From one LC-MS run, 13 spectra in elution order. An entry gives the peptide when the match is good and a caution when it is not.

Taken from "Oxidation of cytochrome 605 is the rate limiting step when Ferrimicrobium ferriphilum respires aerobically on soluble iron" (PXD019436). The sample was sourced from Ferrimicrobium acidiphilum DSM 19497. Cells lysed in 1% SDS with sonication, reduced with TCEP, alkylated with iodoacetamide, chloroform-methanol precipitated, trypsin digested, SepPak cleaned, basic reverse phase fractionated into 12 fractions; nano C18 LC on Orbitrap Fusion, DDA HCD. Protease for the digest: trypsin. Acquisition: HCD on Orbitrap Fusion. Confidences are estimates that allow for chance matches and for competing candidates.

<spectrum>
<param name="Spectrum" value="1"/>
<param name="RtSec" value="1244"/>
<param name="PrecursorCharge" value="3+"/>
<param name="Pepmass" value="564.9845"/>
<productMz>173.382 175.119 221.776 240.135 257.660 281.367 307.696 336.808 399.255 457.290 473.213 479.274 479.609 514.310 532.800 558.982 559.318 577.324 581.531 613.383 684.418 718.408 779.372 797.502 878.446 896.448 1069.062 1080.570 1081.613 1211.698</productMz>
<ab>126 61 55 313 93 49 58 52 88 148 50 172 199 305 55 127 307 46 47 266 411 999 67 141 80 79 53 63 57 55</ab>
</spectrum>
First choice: EKPQQGQ(deam)VLAVGPGKR, speculative; else EKPQ(deam)QGQVLAVGPGKR, speculative; else EKPQQ(deam)GQVLAVGPGKR, speculative
The fragments leave the site open.
Fragment annotation (first sequence):
175.119,y1
240.135,b2-H2O
257.660,y5++
399.255,y8++
457.290,y4
479.274,y14+++
479.609,y14+++ isotope
514.310,y5
558.982,precursor-H2O+++
559.318,precursor-NH3+++
613.383,y6
684.418,y7
718.408,y14++
779.372,b7-H2O
797.502,y8
878.446,b8-H2O
896.448,b8
1080.570,b10

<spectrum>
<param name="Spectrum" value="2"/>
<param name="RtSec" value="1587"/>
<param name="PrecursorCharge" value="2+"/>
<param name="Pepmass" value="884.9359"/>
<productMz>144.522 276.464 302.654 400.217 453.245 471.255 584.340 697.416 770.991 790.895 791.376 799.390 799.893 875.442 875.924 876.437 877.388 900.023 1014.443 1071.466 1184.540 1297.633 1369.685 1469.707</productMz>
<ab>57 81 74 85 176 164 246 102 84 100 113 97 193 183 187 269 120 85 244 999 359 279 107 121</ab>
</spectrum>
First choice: AVQTALIGHC(cam)ELQ(deam)GNR as its M+1 isotope, good
Fragment annotation:
400.217,b4
453.245,b5-H2O
471.255,b5
584.340,b6
697.416,b7
799.390,y14++
799.893,y14++ isotope
875.442,precursor-H2O++
875.924,precursor-NH3++
877.388,y7
1014.443,y8
1071.466,y9
1184.540,y10
1297.633,y11
1469.707,y13

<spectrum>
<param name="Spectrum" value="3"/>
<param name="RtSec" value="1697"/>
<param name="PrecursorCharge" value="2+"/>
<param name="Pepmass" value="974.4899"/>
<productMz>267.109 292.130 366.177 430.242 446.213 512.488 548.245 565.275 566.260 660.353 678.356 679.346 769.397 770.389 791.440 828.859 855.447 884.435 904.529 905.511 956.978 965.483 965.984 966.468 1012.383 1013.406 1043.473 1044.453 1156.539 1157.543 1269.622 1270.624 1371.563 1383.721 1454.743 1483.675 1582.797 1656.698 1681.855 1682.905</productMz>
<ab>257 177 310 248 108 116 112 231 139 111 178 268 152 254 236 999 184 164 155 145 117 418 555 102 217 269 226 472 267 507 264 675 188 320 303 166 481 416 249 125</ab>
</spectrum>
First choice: EHVQAIILC(cam)NPQ(deam)NPTGR, tentative; else EHVQAIILC(cam)N(deam)PQNPTGR, speculative; else EHVQAIILC(cam)NPQN(deam)PTGR, speculative
The fragments leave the site open.
Fragment annotation (first sequence):
267.109,b2
366.177,b3
430.242,y4
548.245,b5-NH3
565.275,b5
660.353,b6-H2O
678.356,b6
770.389,y7
791.440,b7
884.435,y8
904.529,b8
965.483,precursor-H2O++
965.984,precursor-NH3++
1044.453,y9
1157.543,y10
1270.624,y11
1383.721,y12
1454.743,y13
1582.797,y14
1681.855,y15

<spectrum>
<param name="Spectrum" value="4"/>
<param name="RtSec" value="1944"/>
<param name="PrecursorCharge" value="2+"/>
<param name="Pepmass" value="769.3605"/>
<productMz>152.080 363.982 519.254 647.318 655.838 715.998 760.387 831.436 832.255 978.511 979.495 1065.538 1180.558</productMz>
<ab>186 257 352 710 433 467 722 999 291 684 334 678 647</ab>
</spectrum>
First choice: Q(deam)DLDSFALQSQ(deam)QR, tentative; else Q(deam)DLDSFALQSQQ(deam)R, tentative
The fragments leave the site open.
Fragment annotation (first sequence):
519.254,y4
647.318,y5
760.387,y6
831.436,y7
978.511,y8
1065.538,y9
1180.558,y10

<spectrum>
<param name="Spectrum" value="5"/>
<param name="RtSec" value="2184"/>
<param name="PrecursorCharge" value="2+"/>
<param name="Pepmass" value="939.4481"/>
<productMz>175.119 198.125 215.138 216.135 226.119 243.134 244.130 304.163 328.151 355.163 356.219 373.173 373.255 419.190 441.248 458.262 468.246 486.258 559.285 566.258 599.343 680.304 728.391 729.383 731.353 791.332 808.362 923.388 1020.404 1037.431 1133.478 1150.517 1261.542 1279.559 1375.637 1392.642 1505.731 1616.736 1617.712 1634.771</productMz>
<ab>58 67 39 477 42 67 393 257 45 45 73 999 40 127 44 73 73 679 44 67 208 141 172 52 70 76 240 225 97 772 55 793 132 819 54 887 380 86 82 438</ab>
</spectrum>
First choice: (cam)-SVEILELNDQNFDER, fair
Fragment annotation:
175.119,y1
215.138,EI-CO internal
216.135,a2
226.119,b2-H2O
243.134,EI internal
244.130,b2
304.163,y2
355.163,b3-H2O
356.219,EIL internal
373.173,b3
419.190,y3
458.262,a4
468.246,b4-H2O
486.258,b4
566.258,y4
599.343,b5
680.304,y5
728.391,b6
791.332,y6-NH3
808.362,y6
923.388,y7
1020.404,y8-NH3
1037.431,y8
1150.517,y9
1261.542,y10-H2O
1279.559,y10
1392.642,y11
1505.731,y12
1634.771,y13

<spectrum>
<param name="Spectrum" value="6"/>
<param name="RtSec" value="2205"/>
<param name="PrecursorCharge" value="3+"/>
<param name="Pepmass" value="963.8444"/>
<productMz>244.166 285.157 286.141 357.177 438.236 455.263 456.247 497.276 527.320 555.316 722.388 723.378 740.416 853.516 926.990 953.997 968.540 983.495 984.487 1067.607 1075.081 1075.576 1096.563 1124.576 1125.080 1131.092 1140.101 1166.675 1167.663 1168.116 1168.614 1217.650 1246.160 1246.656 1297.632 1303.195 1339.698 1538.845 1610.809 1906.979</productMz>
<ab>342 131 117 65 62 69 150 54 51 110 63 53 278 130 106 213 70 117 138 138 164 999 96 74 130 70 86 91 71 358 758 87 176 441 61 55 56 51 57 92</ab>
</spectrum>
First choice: VN(deam)ALGVGQPSIGQ(deam)QGSDIVVDLPGVKDPK, speculative; else VN(deam)ALGVGQPSIGQQ(deam)GSDIVVDLPGVKDPK, speculative
The fragments leave the site open.
Fragment annotation (first sequence):
244.166,y2
285.157,VGQ internal
286.141,b3
357.177,N(deam)ALG internal
438.236,b5-H2O
456.247,b5
497.276,PGVKD internal
527.320,a6
555.316,b6
722.388,b8-H2O
853.516,y8
926.990,y18++
968.540,y9
1067.607,y10
1075.576,y21++
1131.092,y22-NH3++
1166.675,y11
1168.116,y23++
1168.614,y23++ isotope
1217.650,y24++
1246.160,y25++
1246.656,y25++ isotope
1538.845,y15

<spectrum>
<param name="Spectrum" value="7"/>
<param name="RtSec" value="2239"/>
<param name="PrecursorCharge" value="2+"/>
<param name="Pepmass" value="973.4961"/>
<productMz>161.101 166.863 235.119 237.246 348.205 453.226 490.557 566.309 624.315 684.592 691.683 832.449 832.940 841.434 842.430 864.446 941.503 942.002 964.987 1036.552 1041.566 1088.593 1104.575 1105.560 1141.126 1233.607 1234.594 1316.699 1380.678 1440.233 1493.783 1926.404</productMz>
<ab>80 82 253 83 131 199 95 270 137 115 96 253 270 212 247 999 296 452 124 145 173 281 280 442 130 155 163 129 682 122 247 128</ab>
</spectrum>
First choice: AFPHIFQPLSAM(ox)NSQ(deam)IK, tentative; else AFPHIFQPLSAM(ox)N(deam)SQIK, speculative; else AFPHIFQ(deam)PLSAM(ox)NSQIK, speculative
The fragments leave the site open.
Fragment annotation (first sequence):
235.119,PH internal
348.205,PHI internal
453.226,b4
566.309,b5
832.449,y15-CH4SO++
841.434,b7
864.446,y15++
941.503,precursor-CH4SO++
942.002,precursor-CH4SO++ isotope
964.987,precursor-NH3++
1041.566,y10-CH4SO
1105.560,y10
1233.607,y11
1380.678,y12
1493.783,y13

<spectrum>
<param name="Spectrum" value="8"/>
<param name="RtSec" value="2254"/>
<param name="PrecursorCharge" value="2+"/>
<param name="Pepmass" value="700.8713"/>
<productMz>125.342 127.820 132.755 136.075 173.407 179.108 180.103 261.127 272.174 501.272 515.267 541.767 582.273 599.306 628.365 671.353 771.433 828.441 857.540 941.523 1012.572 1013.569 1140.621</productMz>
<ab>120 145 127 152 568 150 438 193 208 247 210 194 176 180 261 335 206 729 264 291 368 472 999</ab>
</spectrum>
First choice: IM(ox)GAAIAQ(deam)LGWPR, firm
Fragment annotation:
261.127,b2
272.174,y2
515.267,y4
628.365,y5
828.441,y7
941.523,y8
1012.572,y9
1140.621,y11

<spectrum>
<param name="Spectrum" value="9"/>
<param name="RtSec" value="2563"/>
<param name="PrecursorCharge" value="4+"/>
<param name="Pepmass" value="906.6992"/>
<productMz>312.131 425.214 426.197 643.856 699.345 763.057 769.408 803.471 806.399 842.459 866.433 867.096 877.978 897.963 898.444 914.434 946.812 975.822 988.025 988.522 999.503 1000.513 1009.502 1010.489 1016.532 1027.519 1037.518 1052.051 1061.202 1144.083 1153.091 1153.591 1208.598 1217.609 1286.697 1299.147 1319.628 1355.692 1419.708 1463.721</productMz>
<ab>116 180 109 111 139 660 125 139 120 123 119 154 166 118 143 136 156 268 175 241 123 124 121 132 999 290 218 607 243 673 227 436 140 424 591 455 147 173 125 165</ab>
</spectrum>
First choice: ANGSIANASGALYEW(ox)AGGYAFHLPTVADAGKIEASK, tentative
Fragment annotation:
312.131,b4-H2O
425.214,b5-H2O
426.197,b5-NH3
643.856,y13++
699.345,b8
803.471,y8
842.459,y16++
866.433,y24+++
877.978,y17++
914.434,b11
946.812,y27+++
975.822,y28+++
988.025,y19++
988.522,y19++ isotope
999.503,y29+++
1009.502,b12-H2O
1010.489,b12-NH3
1016.532,y20++
1027.519,b12
1037.518,y30+++
1052.051,y21++
1061.202,y31+++
1144.083,y22-H2O++
1153.091,y22++
1153.591,y22++ isotope
1208.598,y23-H2O++
1217.609,y23++
1286.697,y13
1299.147,y24++
1319.628,b14
1355.692,y25++
1419.708,y27++

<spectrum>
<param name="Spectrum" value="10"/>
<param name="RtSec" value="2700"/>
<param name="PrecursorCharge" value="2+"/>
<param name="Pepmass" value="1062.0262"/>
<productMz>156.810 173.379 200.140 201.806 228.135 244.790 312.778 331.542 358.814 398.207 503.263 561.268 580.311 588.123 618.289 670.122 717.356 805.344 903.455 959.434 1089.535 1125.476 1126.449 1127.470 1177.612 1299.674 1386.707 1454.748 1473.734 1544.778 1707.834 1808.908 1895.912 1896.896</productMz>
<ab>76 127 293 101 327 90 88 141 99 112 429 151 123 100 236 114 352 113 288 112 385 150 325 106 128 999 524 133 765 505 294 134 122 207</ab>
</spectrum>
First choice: NLSTYASSPIWSVVDGPW(ox)K, tentative; else NLSTYASSPIWSVVDGP(ox)WK, speculative
The fragments leave the site open.
Fragment annotation (first sequence):
200.140,a2
228.135,b2
398.207,b4-H2O
503.263,y4
561.268,b5-H2O
618.289,y5
717.356,y6
903.455,y8
1089.535,y9
1299.674,y11
1386.707,y12
1473.734,y13
1544.778,y14
1707.834,y15
1895.912,y17

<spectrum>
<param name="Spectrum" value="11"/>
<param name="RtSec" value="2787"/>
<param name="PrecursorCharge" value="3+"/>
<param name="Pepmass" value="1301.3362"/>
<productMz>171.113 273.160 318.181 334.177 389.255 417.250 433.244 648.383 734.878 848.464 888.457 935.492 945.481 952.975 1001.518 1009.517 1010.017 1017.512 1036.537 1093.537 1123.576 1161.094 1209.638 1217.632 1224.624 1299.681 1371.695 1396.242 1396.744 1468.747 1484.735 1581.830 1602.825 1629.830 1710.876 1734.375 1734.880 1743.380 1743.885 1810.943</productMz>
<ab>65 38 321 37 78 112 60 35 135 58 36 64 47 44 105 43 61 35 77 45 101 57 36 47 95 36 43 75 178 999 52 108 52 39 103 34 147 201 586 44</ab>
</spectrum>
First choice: AVFVPNASYSGP(ox)VKPSLSQFVELPFTSTSAEFNVLR, speculative; else AVFVPNASYSGPVKP(ox)SLSQFVELPFTSTSAEFNVLR, speculative; else AVFVP(ox)NASYSGPVKPSLSQFVELPFTSTSAEFNVLR, speculative
The fragments leave the site open.
Fragment annotation (first sequence):
171.113,b2
318.181,b3
389.255,a4
417.250,b4
648.383,y5
734.878,y13++
848.464,y7
935.492,y8
1036.537,y9
1093.537,b11
1123.576,y10
1161.094,b22++
1217.632,b23++
1224.624,y11
1371.695,y12
1396.242,y25-H2O++
1396.744,y25-NH3++
1468.747,y13
1581.830,y14
1710.876,y15
1734.375,y32-H2O++
1734.880,y32-NH3++
1743.380,y32++
1743.885,y32++ isotope

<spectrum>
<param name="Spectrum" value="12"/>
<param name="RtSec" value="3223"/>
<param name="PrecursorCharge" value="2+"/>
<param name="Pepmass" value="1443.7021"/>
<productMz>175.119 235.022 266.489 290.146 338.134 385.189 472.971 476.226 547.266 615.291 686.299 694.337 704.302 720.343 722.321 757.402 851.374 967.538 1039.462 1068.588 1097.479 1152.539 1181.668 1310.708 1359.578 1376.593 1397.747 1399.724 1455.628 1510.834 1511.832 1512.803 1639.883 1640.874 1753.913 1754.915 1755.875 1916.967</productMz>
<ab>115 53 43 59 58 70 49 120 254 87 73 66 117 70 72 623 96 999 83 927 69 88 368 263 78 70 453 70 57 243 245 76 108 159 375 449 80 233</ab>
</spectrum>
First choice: SYSPTWFTYNELSQ(deam)ITPLPIAWDR, firm
Fragment annotation:
175.119,y1
290.146,y2
338.134,b3
385.189,PTW internal
476.226,y3
547.266,y4
704.302,b6-H2O
722.321,b6
757.402,y6
851.374,b7-H2O
967.538,y8
1068.588,y9
1181.668,y10
1310.708,y11
1359.578,b11-NH3
1376.593,b11
1397.747,y12
1510.834,y13
1511.832,y13 isotope
1639.883,y14
1640.874,y14 isotope
1753.913,y15
1754.915,y15 isotope
1916.967,y16

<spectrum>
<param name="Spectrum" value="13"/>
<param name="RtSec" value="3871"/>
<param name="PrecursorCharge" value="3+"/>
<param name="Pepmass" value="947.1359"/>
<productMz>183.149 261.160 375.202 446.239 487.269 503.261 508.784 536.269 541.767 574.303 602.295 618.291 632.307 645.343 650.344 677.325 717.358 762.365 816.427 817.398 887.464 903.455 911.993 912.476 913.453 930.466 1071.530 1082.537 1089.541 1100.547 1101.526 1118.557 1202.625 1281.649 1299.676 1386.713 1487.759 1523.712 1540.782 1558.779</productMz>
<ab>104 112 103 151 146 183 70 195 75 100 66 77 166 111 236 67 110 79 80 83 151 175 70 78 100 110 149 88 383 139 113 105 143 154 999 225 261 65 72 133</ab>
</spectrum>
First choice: FLNAQAGDLSTYATSPIWSVVDGPW(ox)K, tentative; else FLNAQAGDLSTYATSPIWSVVDGP(ox)WK, speculative
The fragments leave the site open.
Fragment annotation (first sequence):
261.160,b2
375.202,b3
446.239,b4
503.261,y4
536.269,y9-H2O++
574.303,b5
618.291,y5
645.343,b6
650.344,y11++
717.358,y6
816.427,y7
817.398,b8
903.455,y8
913.453,b9-NH3
930.466,b9
1071.530,y9-H2O
1089.541,y9
1100.547,b11-H2O
1101.526,b11-NH3
1118.557,b11
1202.625,y10
1281.649,y11-H2O
1299.676,y11
1386.713,y12
1487.759,y13
1523.712,b15-NH3
1540.782,y14-H2O
1558.779,y14